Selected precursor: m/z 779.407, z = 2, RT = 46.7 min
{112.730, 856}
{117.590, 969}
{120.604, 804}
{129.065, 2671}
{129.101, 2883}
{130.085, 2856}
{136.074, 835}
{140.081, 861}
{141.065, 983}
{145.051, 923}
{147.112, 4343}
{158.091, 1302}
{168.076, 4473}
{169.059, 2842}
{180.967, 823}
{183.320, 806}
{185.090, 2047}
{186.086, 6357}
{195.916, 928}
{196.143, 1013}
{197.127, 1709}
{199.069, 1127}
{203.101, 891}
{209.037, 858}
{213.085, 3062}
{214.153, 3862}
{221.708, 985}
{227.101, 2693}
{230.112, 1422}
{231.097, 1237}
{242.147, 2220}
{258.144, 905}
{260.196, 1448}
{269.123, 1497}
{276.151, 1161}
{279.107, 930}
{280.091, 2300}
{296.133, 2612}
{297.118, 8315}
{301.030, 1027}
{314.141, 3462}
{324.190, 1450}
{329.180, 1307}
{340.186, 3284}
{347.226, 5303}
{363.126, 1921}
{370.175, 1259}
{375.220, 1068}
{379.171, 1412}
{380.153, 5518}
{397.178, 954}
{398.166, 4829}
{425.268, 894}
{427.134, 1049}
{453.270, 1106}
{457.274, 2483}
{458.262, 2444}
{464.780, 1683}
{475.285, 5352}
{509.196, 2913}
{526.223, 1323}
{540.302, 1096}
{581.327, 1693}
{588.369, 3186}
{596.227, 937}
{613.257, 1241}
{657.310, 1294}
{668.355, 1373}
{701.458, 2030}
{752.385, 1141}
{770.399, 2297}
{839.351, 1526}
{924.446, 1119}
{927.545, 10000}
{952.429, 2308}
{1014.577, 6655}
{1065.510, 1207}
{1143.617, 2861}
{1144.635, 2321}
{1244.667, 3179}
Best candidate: QGQTESPELIQSIK 99%
PTMs: none | Explained intensity: 71% | Source protein: Acetate--CoA ligase (acsA, A0A0K2GF43) | Protein's organism: Nitrospira moscoviensis | Order not fixed by the main ion series: Q1-G2, P7-E8
What each peak is: 129.10 = y1-H2O; 130.09 = y1-NH3; 147.11 = y1; 158.09 = a2; 168.08 = b2-H2O; 169.06 = b2-NH3; 185.09 = int SP; 186.09 = b2; 203.10 = int TE-CO; 213.09 = int TE-H2O; 214.15 = int IQ-CO; 227.10 = int PE; 230.11 = int QT; 231.10 = int TE; 242.15 = int IQ; 260.20 = y2; 296.13 = b3-H2O; 297.12 = b3-NH3; 314.14 = b3; 329.18 = int IQS; 340.19 = int PEL; 347.23 = y3; 397.18 = b4-H2O; 398.17 = b4-NH3; 453.27 = int PELI; 457.27 = y4-H2O; 458.26 = y4-NH3; 475.29 = y4; 526.22 = b5-H2O; 581.33 = int PELIQ; 588.37 = y5; 613.26 = b6-H2O; 668.36 = int PELIQS; 701.46 = y6; 770.40 = parent-H2O^2+; 839.35 = b8-H2O; 927.55 = y8; 952.43 = b9-H2O; 1014.58 = y9; 1065.51 = b10-H2O; 1143.62 = y10; 1244.67 = y11

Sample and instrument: The sample analysed here came from Nitrospira moscoviensis. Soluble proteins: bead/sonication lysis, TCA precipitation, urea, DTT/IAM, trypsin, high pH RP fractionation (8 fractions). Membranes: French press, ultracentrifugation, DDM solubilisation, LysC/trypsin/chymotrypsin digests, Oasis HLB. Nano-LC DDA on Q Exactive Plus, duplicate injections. Experimental condition: run type: fraction series; strain: M-1; genome: NZ_CP011801.1; material: cells; medium: NOB mineral salts medium with nitrite; setting: membrane bioreactor, steady state; extract: soluble protein fraction, high pH reversed-phase fractionated; fraction: high pH fraction 2. Digestion protease: trypsin.